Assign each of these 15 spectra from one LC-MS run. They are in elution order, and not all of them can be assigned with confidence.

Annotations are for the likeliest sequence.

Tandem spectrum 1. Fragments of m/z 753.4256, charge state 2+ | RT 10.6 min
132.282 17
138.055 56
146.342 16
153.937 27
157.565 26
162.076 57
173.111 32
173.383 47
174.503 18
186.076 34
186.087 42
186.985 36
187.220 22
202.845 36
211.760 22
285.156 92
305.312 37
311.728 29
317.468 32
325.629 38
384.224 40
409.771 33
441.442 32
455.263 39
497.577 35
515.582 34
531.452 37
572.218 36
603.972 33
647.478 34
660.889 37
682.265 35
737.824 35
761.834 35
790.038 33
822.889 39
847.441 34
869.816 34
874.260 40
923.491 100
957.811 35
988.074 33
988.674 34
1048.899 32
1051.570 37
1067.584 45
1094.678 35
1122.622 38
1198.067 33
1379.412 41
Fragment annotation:
y(9) 923.491
y(10) +K 1051.570
y(11) +A 1122.622
y(13) 2+ +VV 660.889
b(2) +GQ 186.087
b(3) +V 285.156
b(4) +V 384.224
b(5) +A 455.263
Putative peptide: GQVVAKPGSVTPHTK - 75%; else something unlisted - 25%

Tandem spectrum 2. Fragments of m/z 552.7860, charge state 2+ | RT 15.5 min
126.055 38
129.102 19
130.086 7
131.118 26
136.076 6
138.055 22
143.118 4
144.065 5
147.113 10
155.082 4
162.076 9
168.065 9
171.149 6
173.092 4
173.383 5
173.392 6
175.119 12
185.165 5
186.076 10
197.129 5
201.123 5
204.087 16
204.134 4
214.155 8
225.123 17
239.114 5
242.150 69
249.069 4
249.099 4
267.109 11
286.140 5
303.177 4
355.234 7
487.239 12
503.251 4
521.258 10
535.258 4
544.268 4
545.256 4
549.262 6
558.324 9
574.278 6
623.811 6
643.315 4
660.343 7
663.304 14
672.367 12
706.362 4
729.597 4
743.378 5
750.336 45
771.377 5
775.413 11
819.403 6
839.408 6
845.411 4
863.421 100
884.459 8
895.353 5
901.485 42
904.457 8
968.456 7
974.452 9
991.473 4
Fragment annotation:
y(1) +R 175.119
y(3) +GN(hexnac) 549.262
y(4) +N 663.304
y(5) +S 750.336
y(6) +L 863.421
y(7) +Q 991.473
b(2) +LQ 242.150
b(3) +L 355.234
y(6)-H2O 845.411
y(7)-NH3 974.452
y(7)-H2O 2+ 487.239
b(2)-NH3 225.123
a(2) 214.155
precursor-NH3 2+ 544.268
internal LS 201.123
Putative peptide: LQLSNGN(hexnac)R - 85%; else something unlisted - 15%

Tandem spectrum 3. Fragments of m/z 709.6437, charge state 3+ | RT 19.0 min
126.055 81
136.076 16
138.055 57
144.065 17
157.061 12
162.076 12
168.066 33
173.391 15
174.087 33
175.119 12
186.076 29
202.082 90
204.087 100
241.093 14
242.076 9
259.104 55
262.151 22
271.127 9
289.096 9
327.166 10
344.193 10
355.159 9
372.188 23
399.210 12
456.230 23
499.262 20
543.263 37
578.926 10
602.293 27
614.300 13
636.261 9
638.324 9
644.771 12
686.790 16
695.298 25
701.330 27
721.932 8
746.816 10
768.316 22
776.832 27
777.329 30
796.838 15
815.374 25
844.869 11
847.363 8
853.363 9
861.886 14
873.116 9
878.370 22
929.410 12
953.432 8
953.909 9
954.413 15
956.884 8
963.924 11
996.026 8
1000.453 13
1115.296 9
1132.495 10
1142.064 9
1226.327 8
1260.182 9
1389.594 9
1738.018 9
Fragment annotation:
y(1) +R 175.119
y(2) +S 262.151
y(3) +H 399.210
y(4) +G 456.230
y(5) +S 543.263
y(6) +A 614.300
y(7) +S 701.330
y(8) +N 815.374
y(9) +N 929.410
y(10) +A 1000.453
y(12) 2+ +C(cam)Q 644.771
y(13) 2+ +T(hexnac) 796.838
y(14) 2+ +Y 878.370
b(2) +NS 202.082
b(3) +G 259.104
b(4) +L 372.188
y(12)-NH3 2+ 636.261
y(16)-H2O 2+ 954.413
b(3)-H2O 241.093
b(3)-NH3 242.076
b(4)-NH3 355.159
a(2) 174.087
a(4) 344.193
internal C(cam)Q 289.096
Y immonium 136.076
Putative peptide: NSGLYT(hexnac)C(cam)QANNSASGHSR - 80%; else something unlisted - 20%

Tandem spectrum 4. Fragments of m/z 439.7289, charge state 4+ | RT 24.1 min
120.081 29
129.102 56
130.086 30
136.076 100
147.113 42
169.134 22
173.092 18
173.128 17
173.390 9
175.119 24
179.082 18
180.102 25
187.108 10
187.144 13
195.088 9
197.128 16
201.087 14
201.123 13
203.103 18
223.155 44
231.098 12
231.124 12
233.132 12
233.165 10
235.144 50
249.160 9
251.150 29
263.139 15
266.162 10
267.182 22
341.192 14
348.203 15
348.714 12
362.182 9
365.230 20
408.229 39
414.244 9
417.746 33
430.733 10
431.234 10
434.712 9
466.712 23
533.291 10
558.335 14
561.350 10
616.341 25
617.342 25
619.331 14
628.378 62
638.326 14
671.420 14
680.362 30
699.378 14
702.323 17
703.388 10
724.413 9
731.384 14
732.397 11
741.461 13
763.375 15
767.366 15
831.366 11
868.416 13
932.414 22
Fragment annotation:
y(1) +K 147.113
y(3) +GH 341.192
y(6) +DM(ox)V 702.323
y(7) +E 831.366
y(8) +T 932.414
y(8) 2+ 466.712
b(2) +KH 266.162
b(3) +V 365.230
b(5) +PV 561.350
b(6) +Y 724.413
y(1)-H2O 129.102
y(1)-NH3 130.086
y(6)-CH4SO 638.326
y(7)-CH4SO 767.366
y(8)-CH4SO 868.416
y(8)-CH4SO 2+ 434.712
b(3)-NH3 348.203
Y immonium 136.076
Putative peptide: KHVPVYVTEDM(ox)VGHK selected as M+1 - 99%

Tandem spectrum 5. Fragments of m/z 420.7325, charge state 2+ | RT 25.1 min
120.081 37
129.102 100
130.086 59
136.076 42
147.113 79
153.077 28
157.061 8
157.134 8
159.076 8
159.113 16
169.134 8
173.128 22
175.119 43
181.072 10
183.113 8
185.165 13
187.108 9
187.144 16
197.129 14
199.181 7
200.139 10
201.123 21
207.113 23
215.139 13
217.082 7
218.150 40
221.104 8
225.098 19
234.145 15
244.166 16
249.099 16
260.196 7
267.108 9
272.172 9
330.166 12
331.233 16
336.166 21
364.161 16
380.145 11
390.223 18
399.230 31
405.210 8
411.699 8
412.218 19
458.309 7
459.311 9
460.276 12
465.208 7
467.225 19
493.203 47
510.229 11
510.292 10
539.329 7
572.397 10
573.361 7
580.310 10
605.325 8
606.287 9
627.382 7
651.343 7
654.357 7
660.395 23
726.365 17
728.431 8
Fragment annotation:
y(1) +K 147.113
y(2) +A 218.150
y(3) +I 331.233
y(4) +E 460.276
y(5) +I 573.361
y(6) +S 660.395
b(1) +(carb)-H 181.072
b(4) +SIE 510.229
y(1)-H2O 129.102
y(1)-NH3 130.086
y(2)-H2O 200.139
y(2)-NH3 201.123
a(1) 153.077
precursor-NH3 2+ 412.218
internal SIE 330.166
Putative peptide: (carb)-HSIEIAK - 90%

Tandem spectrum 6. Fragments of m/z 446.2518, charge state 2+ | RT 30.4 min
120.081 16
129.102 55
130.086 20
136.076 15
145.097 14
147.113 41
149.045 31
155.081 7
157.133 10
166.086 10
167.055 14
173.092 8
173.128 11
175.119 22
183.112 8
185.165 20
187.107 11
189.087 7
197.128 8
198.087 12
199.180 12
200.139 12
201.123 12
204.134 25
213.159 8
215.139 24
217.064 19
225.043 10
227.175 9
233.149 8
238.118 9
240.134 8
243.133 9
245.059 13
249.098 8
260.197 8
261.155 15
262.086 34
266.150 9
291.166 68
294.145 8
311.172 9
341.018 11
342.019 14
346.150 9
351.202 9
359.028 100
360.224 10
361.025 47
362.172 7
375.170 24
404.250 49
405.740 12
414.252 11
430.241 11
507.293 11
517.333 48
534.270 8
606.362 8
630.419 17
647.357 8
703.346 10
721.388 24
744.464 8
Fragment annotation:
y(1) +K 147.113
y(2) +G 204.134
y(3) +S 291.166
y(4) +I 404.250
y(5) +I 517.333
y(6) +I 630.419
y(7) +N 744.464
b(2) +M(ox)N 262.086
b(3) +I 375.170
y(1)-H2O 129.102
y(1)-NH3 130.086
y(2)-NH3 187.107
b(2)-CH4SO 198.087
b(2)-NH3 245.059
b(3)-CH4SO 311.172
precursor-CH4SO 2+ 414.252
Putative peptide: M(ox)NIIISGK - 99%

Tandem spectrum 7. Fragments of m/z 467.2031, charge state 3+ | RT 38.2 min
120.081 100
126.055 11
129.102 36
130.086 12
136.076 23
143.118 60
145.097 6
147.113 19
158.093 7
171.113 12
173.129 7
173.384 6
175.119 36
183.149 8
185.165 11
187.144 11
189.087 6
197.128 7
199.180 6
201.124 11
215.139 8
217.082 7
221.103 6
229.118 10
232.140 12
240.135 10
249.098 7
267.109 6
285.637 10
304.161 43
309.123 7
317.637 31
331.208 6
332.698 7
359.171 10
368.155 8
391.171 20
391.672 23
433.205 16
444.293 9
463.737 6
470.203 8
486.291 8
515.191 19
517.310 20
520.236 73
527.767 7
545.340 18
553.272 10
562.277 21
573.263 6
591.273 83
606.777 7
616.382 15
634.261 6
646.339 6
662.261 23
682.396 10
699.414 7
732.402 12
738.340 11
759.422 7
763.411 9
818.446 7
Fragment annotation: nothing assigned
Putative peptide: no peptide assigned

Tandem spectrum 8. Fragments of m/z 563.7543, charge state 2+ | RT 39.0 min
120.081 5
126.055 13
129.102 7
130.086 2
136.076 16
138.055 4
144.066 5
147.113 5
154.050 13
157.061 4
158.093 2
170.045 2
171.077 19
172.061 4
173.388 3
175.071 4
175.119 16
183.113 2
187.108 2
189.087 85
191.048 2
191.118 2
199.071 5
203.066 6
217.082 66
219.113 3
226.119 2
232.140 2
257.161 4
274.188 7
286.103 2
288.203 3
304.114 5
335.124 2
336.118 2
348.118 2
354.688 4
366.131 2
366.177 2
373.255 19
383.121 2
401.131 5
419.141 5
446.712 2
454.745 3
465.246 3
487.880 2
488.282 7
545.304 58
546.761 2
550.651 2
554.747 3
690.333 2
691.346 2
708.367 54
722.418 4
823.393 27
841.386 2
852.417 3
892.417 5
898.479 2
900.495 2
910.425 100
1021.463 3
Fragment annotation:
y(1) +R 175.119
y(2) +V 274.188
y(3) +V 373.255
y(4) +D 488.282
y(5) +G 545.304
y(6) +Y 708.367
y(6) 2+ 354.688
y(7) +D 823.393
y(8) +S 910.425
b(2) +SE 217.082
b(3) +S 304.114
b(4) +D 419.141
y(1)-NH3 158.093
y(2)-NH3 257.161
y(6)-NH3 691.346
y(8)-H2O 892.417
y(8)-H2O 2+ 446.712
y(9)-H2O 1021.463
b(2)-H2O 199.071
b(3)-H2O 286.103
b(4)-H2O 401.131
a(2) 189.087
precursor-H2O 2+ 554.747
internal SD-CO 175.071
internal SD 203.066
internal DYG 336.118
internal SDY-H2O 348.118
internal SDY 366.131
Y immonium 136.076
Putative peptide: SESDYGDVVR - 99%

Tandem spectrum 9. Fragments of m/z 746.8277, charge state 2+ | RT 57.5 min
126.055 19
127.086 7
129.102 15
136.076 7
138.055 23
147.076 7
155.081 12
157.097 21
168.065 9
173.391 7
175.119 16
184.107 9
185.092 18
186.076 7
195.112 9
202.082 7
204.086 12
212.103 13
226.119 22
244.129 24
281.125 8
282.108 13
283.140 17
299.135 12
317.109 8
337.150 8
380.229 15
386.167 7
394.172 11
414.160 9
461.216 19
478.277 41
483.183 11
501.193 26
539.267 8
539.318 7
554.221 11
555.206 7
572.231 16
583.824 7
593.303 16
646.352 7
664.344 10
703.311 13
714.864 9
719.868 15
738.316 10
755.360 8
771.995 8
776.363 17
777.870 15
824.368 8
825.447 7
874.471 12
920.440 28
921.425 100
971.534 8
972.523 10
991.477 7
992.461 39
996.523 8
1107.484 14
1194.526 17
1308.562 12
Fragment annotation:
y(1) +R 175.119
y(4) +GVF 478.277
y(5) +N(deam) 593.303
y(6) +A 664.344
y(7) +C(cam) 824.368
y(8) +P 921.425
y(8) 2+ 461.216
y(9) +A 992.461
y(10) +D 1107.484
y(11) +S 1194.526
y(12) +N 1308.562
y(13) 2+ +P 703.311
b(2) +SP 185.092
b(3) +N 299.135
b(4) +S 386.167
b(5) +D 501.193
b(6) +A 572.231
b(3)-H2O 281.125
b(3)-NH3 282.108
b(5)-H2O 483.183
b(6)-H2O 554.221
b(6)-NH3 555.206
a(2) 157.097
precursor-NH3 2+ 738.316
internal PN-CO 184.107
internal NS 202.082
internal PN 212.103
internal NSD 317.109
internal PNSD 414.160
Putative peptide: SPNSDAPC(cam)AN(deam)GVFR - 99%

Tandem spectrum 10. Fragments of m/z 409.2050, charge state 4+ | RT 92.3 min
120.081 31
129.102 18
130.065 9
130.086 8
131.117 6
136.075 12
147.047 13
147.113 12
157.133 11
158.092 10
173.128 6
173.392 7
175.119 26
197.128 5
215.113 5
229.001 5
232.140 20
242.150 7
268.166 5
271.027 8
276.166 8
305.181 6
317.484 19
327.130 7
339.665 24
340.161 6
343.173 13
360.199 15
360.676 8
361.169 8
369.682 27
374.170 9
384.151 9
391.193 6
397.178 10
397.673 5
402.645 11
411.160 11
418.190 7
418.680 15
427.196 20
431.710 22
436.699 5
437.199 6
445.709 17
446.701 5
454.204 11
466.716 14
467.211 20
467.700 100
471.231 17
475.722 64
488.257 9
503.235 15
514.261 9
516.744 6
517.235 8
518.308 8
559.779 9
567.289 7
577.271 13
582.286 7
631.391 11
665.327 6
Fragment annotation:
y(1) +R 175.119
y(2) +G 232.140
y(3) +Q 360.199
y(4) +Q 488.257
y(7) 2+ +D(ca)VL 427.196
y(8) 2+ +P 475.722
b(2) +LQ 242.150
b(5) +TNG 514.261
y(1)-NH3 158.092
y(2)-NH3 215.113
y(3)-NH3 343.173
y(4)-NH3 471.231
y(7)-H2O 2+ 418.190
y(7)-NH3 2+ 418.680
y(8)-H2O 2+ 466.716
y(8)-NH3 2+ 467.211
y(9)-NH3 2+ 516.744
b(6)-H2O 567.289
internal AVP 268.166
Putative peptide: LQTNGAVPDVLQQGR and a calcium ion in place of two protons (+37.947 Da), position not fixed by the fragments - 90%

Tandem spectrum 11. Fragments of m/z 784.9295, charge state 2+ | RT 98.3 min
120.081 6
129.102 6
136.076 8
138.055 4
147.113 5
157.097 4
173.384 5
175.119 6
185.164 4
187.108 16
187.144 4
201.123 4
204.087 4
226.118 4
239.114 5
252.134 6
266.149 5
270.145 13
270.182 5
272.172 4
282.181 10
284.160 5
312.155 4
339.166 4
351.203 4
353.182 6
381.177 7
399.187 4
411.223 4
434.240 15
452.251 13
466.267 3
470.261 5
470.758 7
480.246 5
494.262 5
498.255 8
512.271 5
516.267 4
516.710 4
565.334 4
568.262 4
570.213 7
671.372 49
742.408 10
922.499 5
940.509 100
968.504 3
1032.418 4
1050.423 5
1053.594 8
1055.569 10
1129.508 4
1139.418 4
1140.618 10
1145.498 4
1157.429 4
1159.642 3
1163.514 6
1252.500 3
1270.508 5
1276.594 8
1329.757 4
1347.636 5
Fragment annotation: nothing assigned
Putative peptide: none found

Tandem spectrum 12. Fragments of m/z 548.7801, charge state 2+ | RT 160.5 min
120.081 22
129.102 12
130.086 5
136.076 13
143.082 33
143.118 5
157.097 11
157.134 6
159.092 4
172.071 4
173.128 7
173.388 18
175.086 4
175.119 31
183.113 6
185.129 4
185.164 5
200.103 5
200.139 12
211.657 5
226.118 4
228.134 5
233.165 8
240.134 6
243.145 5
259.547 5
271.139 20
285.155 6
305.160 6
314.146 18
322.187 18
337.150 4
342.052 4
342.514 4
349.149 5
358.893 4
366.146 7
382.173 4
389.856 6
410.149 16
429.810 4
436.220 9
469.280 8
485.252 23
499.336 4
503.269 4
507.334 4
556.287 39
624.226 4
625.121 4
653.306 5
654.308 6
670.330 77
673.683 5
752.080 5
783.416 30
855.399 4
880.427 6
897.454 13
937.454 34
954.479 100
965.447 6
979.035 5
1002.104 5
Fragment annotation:
y(1) +R 175.119
y(2) +F 322.187
y(3) +Y 485.252
y(4) +A 556.287
y(5) +N 670.330
y(6) +L 783.416
y(7) +N 897.454
y(8) +G 954.479
b(1) +(carb)-V 143.082
b(2) +G 200.103
b(3) +N 314.146
y(2)-NH3 305.160
y(5)-NH3 653.306
y(7)-NH3 880.427
y(8)-NH3 937.454
internal GN 172.071
internal NL-CO 200.139
internal NL 228.134
internal GNL 285.155
internal NAY 349.149
internal AYF 382.173
F immonium 120.081
Y immonium 136.076
Putative peptide: (carb)-VGNLNAYFR - 90%

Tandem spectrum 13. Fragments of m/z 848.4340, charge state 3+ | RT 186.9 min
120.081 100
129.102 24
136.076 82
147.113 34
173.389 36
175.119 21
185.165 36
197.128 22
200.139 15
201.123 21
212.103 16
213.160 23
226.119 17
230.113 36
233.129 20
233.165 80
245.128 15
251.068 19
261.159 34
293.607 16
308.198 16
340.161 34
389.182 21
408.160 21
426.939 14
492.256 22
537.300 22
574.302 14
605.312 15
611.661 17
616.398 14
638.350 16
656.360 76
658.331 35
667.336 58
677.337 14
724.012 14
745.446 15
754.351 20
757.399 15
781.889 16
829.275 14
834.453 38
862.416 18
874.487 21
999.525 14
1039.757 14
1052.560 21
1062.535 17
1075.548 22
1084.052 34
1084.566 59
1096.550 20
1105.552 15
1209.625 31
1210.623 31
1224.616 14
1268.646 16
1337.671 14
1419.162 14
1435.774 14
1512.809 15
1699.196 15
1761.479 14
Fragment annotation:
y(1) +K 147.113
y(6) 616.398
y(7) +E 745.446
y(8) +E 874.487
y(12) 2+ 667.336
y(19) 2+ 1084.052
b(2) +FL 261.159
b(9) 1096.550
b(10) +L 1209.625
b(10) 2+ 605.312
y(1)-H2O 129.102
y(2)-H2O 200.139
y(2)-NH3 201.123
y(10)-NH3 1105.552
y(12)-H2O 2+ 658.331
y(19)-NH3 2+ 1075.548
a(2) 233.165
internal PPL 308.198
F immonium 120.081
b(10) M+1 1210.623
Putative peptide: FLDPPLHEFLPNTM(ox)EEITALAK selected as M+1 - 90%

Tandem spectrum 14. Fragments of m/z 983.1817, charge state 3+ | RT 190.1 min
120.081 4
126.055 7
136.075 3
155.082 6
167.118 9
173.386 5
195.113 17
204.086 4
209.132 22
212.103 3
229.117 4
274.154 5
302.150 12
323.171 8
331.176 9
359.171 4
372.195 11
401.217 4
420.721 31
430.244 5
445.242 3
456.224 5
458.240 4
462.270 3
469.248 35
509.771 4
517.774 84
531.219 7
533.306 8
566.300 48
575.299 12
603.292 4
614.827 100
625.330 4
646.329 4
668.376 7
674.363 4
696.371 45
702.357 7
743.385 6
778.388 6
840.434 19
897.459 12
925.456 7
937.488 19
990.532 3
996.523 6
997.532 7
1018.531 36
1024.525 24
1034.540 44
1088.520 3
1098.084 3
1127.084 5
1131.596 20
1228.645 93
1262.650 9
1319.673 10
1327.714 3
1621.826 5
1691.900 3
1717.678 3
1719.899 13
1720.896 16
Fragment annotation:
y(6) 646.329
y(7) +P 743.385
y(7) 2+ 372.195
y(8) +P 840.434
y(8) 2+ 420.721
y(9) +P 937.488
y(9) 2+ 469.248
y(10) +P 1034.540
y(10) 2+ 517.774
y(11) +P 1131.596
y(11) 2+ 566.300
y(12) +P 1228.645
y(12) 2+ 614.827
y(13) +V 1327.714
b(6) 625.330
b(7) +A 696.371
b(10) +PPQ 1018.531
b(12) +PF 1262.650
b(13) +G 1319.673
b(17) 1719.899
a(7) 668.376
a(17) 1691.900
internal PG 155.082
internal PP-CO 167.118
internal PP 195.113
internal GPG 212.103
internal PFG 302.150
internal PPQ 323.171
internal FGPG 359.171
internal PGFV 401.217
internal PFGPG 456.224
internal PPGPL 462.270
internal PPGPLA 533.306
internal PFGPGF 603.292
F immonium 120.081
Y immonium 136.075
b(17) M+1 1720.896
Putative peptide: YPPGPLAPPQPFGPGFVPPPPPPPYGPGR - 90%

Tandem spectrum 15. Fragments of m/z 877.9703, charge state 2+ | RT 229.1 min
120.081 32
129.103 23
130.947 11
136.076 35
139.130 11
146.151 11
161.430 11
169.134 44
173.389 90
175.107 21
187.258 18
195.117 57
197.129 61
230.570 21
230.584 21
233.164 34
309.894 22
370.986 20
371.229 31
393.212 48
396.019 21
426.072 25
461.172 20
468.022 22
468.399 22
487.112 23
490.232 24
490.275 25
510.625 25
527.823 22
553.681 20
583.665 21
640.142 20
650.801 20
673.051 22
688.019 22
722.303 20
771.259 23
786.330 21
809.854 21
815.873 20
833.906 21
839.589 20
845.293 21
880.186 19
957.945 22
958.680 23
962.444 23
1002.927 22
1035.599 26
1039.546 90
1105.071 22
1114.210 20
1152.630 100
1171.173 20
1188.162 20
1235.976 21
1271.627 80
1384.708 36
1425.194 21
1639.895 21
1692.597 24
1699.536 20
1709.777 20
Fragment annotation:
y(2) +VG 175.107
y(4) +PV 371.229
y(10) 1039.546
y(11) +L 1152.630
b(4) 490.232
b(11) 1271.627
b(12) +I 1384.708
a(2) 233.164
F immonium 120.081
Y immonium 136.076
Putative peptide: LFDNILGYVVDIPVVG with a sodium ion in place of a proton (+21.982 Da); the site is not settled - 40%; else something unlisted - 60%

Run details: Experimental condition: organism: human gut microbiota; material: fecal microbes (stool). The digest was prepared with trypsin. For these measurements the instrument was Orbitrap Fusion and fragmentation was done by HCD.